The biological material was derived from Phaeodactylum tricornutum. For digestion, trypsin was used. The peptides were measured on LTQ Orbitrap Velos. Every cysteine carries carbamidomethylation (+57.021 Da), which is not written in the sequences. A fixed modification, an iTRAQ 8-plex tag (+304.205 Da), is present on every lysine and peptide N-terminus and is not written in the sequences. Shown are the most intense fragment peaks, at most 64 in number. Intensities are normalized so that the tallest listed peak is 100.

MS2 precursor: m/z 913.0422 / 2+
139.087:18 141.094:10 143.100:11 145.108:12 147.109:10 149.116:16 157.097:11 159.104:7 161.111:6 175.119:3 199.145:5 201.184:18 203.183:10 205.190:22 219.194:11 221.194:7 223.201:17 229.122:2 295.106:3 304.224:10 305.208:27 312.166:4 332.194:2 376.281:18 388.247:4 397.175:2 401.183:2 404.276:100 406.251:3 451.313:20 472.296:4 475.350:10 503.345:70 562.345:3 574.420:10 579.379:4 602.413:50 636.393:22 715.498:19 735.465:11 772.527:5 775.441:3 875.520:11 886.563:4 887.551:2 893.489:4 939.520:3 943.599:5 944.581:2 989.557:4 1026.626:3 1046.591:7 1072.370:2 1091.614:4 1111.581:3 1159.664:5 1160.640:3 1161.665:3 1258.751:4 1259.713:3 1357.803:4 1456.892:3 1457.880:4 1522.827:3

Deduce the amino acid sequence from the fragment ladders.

Converting the precursor at m/z 913.0422 (2+) to neutral mass gives 1824.070 Da.

y ions read from the C-terminal end; the starting point is water plus a proton (19.018):
y1 451.313: +432.295 = K(+304.21)
y2 579.379: +128.066 = Q
y3 636.393: +57.014 = G
y4 735.465: +99.072 = V
y6 939.520: +204.055 = possibly G + M(+15.99)
Last y ion to whole peptide (MH+): 885.56 = unidentified residues

The b series is read from the N-terminus and starts from a proton (1.007):
b1 404.276: +403.269 = V with the terminal +304.21
b2 503.345: +99.069 = V
b3 602.413: +99.068 = V
b4 715.498: +113.085 = L/I
b5 772.527: +57.029 = G
b6 886.563: +114.036 = N
b7 943.599: +57.036 = G

Joining the ladders at b 943.599 and y 735.465: 147.02 = M(+15.99)

The match is the peptide VVVIGNGM[+15.9949]VGQK. Its calculated mass is 1824.075 Da. Telling L from I takes more than these masses.

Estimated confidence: confident
Fragment matches: [(157.10, "VG internal"), (199.15, "VV internal"), (376.28, "a1"), (404.28, "b1"), (451.31, "y1"), (475.35, "a2"), (503.35, "b2"), (562.35, "y2-NH3"), (574.42, "a3"), (579.38, "y2"), (602.41, "b3"), (636.39, "y3"), (715.50, "b4"), (735.47, "y4"), (772.53, "b5"), (875.52, "y6-CH4SO"), (886.56, "b6"), (939.52, "y6"), (943.60, "b7"), (989.56, "y7-CH4SO"), (1026.63, "b8-CH4SO"), (1046.59, "y8-CH4SO"), (1159.66, "y9-CH4SO"), (1357.80, "y11-CH4SO")]